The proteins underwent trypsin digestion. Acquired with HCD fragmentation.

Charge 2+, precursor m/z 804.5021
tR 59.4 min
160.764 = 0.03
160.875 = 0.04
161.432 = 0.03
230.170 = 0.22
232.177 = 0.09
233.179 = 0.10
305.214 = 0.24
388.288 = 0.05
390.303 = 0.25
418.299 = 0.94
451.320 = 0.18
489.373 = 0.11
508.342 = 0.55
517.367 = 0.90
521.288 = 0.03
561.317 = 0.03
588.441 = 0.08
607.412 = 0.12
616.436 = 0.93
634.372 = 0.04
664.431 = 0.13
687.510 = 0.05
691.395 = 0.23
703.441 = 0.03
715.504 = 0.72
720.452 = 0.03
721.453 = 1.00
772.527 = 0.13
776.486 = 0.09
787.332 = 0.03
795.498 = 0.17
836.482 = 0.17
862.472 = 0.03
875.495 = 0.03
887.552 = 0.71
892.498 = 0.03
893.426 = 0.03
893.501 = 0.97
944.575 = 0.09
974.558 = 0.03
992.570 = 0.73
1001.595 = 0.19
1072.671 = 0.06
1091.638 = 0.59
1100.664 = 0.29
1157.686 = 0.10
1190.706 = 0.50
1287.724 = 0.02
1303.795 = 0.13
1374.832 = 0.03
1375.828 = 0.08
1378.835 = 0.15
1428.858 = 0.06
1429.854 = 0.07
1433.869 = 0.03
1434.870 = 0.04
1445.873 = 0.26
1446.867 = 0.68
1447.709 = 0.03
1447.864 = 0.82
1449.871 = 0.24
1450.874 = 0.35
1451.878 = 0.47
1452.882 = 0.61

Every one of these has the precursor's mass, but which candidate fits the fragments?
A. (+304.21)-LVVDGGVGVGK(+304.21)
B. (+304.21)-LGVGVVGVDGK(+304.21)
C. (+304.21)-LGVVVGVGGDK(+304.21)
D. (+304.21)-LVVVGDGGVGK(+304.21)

(+304.21)-LVVVGDGGVGK(+304.21), candidate D. Matching b and y ions: 14 for A, 6 for B, 6 for C and 20 for D.

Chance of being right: 99%
Ions assigned: 305.214 [whole tag]; 390.303 [a1]; 418.299 [b1]; 451.320 [y1]; 489.373 [a2]; 508.342 [y2]; 517.367 [b2]; 588.441 [a3]; 607.412 [y3]; 616.436 [b3]; 664.431 [y4]; 687.510 [a4]; 715.504 [b4]; 721.453 [y5]; 772.527 [b5]; 795.498 [precursor-H2O(2+)]; 836.482 [y6]; 875.495 [y7-H2O]; 887.552 [b6]; 893.501 [y7]; 944.575 [b7]; 974.558 [y8-H2O]; 992.570 [y8]; 1001.595 [b8]; 1072.671 [a9]; 1091.638 [y9]; 1100.664 [b9]; 1157.686 [b10]; 1190.706 [y10]